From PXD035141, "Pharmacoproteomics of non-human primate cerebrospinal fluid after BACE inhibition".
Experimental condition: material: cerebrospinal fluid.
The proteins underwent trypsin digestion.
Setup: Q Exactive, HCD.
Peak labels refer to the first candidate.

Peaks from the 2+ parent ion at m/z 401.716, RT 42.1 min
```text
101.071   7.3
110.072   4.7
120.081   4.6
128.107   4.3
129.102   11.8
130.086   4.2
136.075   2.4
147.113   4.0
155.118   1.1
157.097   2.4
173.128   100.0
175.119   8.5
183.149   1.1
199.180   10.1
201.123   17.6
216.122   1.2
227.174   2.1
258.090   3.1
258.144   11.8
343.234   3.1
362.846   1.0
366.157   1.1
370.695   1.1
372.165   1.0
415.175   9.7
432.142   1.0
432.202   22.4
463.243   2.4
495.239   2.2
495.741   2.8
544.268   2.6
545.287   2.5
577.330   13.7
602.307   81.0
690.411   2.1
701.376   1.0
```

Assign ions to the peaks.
{"VG-CO internal": 129.102, "VG internal": 157.097, "a2": 173.128, "y1": 175.119, "b2": 201.123, "PC(+57.02) internal": 258.090, "b3": 258.144, "y3-NH3": 415.175, "y3": 432.202, "y4": 545.287, "y5": 602.307, "y6": 701.376}

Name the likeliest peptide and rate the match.
TVGLPC(+57.02)R
Confidence in the match: firm

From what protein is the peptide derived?
Ig-like domain-containing protein (F7HL06), residues 135 to 141 (shared; other genes: 7).

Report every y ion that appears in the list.
y1, y3, y4, y5 and y6.

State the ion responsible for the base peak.
m/z 173.128, ion a2, the first 2 residues (TV), charge 1+, minus CO.